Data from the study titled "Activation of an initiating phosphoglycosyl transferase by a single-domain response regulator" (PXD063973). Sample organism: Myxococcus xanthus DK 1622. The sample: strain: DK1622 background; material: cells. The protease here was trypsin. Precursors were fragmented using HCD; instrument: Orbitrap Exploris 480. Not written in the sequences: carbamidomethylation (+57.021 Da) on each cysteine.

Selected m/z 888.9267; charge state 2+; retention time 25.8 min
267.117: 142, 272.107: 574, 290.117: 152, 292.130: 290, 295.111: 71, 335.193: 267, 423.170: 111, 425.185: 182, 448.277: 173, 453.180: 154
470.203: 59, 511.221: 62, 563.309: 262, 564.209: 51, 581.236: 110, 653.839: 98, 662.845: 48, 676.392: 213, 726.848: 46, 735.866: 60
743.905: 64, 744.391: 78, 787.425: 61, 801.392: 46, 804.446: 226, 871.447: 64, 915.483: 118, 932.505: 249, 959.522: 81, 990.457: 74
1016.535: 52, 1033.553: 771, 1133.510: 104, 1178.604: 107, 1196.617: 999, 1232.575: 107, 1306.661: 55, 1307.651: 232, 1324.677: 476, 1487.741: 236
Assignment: ASMYQYTQQLDLTSK
P(correct): 0.99
Other contenders: nothing close
Modified residues: none | Calculated monoisotopic mass: 1775.8400 Da | Precursor mass error: -0.6 ppm | Matched intensity: 89% | Cleavages seen: 10 of 14 | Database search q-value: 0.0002 | Protein match: Type III secretion apparatus protein, YscI/HrpB family (MXAN_2438, Q1D9L5) | Protein positions: 107-121
Assignments: y(3) (335.193); y(4) (448.277); y(5) (563.309); y(6) (676.392); y(7) (804.446); y(8) (932.505); y(9) (1033.553); y(10) (1196.617); y(11) (1324.677); y(11)++ (662.845); y(12) (1487.741); b(3) (290.117); b(4) (453.180); b(5) (581.236); y(7)-NH3 (787.425); y(8)-NH3 (915.483); y(9)-NH3 (1016.535); y(10)-H2O (1178.604); y(11)-H2O (1306.661); y(11)-NH3 (1307.651); y(11)-H2O++ (653.839); y(12)-NH3++ (735.866); b(3)-H2O (272.107); b(5)-NH3 (564.209); a(4) (425.185); internal MY-CO (267.117); internal YQ (292.130); internal MY (295.111); internal MYQ (423.170)